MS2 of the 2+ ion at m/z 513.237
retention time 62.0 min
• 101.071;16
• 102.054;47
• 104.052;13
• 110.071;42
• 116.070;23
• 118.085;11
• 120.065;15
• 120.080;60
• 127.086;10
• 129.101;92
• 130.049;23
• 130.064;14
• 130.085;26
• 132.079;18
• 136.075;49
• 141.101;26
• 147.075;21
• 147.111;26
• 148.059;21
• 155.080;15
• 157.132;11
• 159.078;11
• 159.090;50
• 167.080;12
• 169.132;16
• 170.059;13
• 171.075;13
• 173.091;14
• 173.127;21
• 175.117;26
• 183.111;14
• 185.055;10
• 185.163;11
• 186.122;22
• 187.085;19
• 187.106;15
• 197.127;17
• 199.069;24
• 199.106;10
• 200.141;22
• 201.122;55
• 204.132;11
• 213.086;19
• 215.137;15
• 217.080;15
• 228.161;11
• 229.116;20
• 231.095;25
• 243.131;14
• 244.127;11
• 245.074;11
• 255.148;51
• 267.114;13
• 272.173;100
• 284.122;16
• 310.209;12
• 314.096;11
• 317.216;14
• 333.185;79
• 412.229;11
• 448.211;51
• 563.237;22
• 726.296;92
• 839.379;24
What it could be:
1. WIYDN[Deamidated]TGR: 99%
Matched intensity: 30% | Backbone bonds with an ion: 6 of 7 | Protein: L,D-transpeptidase family protein (GXM18_26150, A0ABX6JH24) | Precursor neutral mass: 1024.459 Da | Order taken from the database: T6-G7
Marked peaks:
m/z 175.117: y1
m/z 333.185: y3
m/z 448.211: y4
m/z 563.237: y5
m/z 726.296: y6
m/z 839.379: y7
m/z 272.173: a2
m/z 136.075: imm Y
m/z 159.090: imm W

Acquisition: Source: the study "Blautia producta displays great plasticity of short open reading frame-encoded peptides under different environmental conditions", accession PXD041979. Source organism: Blautia producta ATCC 27340 = DSM 2950. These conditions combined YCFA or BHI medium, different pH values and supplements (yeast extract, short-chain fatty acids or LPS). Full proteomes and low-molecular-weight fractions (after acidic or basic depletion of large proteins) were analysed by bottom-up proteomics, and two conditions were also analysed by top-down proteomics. The sample: strain: DSM 2950; genome: CP039126; material: cells; time: exponential phase; medium: YCFA; extract: low-molecular-weight fraction, basic depletion (ACN/TEAB). Enzyme used for proteolysis: trypsin. Fragmentation technique: HCD.